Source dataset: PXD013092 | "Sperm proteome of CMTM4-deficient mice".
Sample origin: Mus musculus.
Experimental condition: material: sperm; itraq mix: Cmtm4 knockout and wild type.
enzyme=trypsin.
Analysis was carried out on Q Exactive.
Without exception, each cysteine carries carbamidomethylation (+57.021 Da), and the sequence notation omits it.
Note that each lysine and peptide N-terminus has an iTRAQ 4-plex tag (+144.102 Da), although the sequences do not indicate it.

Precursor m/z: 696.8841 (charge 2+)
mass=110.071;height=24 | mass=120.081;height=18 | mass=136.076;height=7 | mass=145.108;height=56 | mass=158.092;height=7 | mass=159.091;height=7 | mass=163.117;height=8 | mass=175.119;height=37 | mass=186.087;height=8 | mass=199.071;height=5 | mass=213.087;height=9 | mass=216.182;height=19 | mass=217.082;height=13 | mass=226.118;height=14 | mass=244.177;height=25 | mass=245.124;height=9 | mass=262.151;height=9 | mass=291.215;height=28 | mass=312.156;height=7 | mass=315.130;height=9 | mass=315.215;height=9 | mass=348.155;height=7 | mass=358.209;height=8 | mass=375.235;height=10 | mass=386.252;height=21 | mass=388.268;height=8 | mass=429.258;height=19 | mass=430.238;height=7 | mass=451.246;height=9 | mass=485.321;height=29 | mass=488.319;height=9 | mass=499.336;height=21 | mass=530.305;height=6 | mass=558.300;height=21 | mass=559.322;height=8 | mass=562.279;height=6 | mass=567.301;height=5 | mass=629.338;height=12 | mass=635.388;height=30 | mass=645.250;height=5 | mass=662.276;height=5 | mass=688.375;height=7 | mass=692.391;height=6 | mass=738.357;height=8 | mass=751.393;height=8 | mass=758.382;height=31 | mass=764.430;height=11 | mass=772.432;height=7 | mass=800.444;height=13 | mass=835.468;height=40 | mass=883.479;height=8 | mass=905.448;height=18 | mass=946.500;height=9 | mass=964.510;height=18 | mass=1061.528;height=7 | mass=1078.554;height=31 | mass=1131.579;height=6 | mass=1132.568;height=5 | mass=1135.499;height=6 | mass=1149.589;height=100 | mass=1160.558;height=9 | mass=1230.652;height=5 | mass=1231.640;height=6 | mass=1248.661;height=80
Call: VANEAEFILSR (very high)
Modifications: only the fixed ones
Chemical formula: C59[13C]3H101N16[15N]O19
Intensity explained: 61%
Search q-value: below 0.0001
Measured neutral mass: 1391.754 Da
Stretches of unproven order: none
Peak labels: y1 (175.12), y2 (262.15), y3 (375.24), y4 (488.32), y5 (635.39), y6 (764.43), y7 (835.47), y8 (964.51), y9 (1078.55), y10 (1149.59), b1 (244.18), b2 (315.22), b3 (429.26), b4 (558.30), b5 (629.34), b6 (758.38), b7 (905.45), y1-NH3 (158.09), y2-NH3 (245.12), y3-NH3 (358.21), y8-H2O (946.50), y9-NH3 (1061.53), y10-H2O (1131.58), y10-NH3 (1132.57), a1 (216.18), a4 (530.31), precursor-NH3++ (688.38), int AN (186.09), int ANE (315.13), int AEF (348.16), imm F (120.08), intact tag (145.11)